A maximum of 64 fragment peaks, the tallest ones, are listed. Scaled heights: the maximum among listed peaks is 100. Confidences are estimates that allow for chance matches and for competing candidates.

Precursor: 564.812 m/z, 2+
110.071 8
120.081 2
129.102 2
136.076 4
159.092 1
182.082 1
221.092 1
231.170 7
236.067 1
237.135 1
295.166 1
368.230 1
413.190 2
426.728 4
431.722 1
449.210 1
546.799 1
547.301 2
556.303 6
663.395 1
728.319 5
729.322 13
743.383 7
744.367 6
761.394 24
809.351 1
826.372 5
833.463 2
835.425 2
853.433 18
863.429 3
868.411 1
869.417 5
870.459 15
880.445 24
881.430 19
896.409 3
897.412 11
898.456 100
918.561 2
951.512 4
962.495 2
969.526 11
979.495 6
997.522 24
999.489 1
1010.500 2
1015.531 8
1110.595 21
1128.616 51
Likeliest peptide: QTIRFDHVI, 90%
Explained intensity: 69%; Cleavages seen: 3 of 8; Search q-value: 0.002; Species: Homo sapiens; Residues whose order the peaks leave open: Q1-D6
Fragment matches:
898.456	b7
1128.616	precursor
997.522	b8
880.445	b7-H2O
761.394	b6
881.430	b7-NH3
870.459	a7
969.526	a8
110.071	H immonium
743.383	b6-H2O
231.170	y2
744.367	b6-NH3
556.303	precursor-NH3++
120.081	F immonium
237.135	int HV
368.230	y3

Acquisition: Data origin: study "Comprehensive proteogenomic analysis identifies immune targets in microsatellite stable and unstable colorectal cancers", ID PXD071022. The sample was taken from Homo sapiens. Conditions of this sample: material: primary tumor tissue (colon); clinical group: colorectal adenocarcinoma; extract: HLA class I peptides (W6/32 immunoprecipitation). Protease digestion: not performed. Acquisition instrument: Orbitrap Ascend.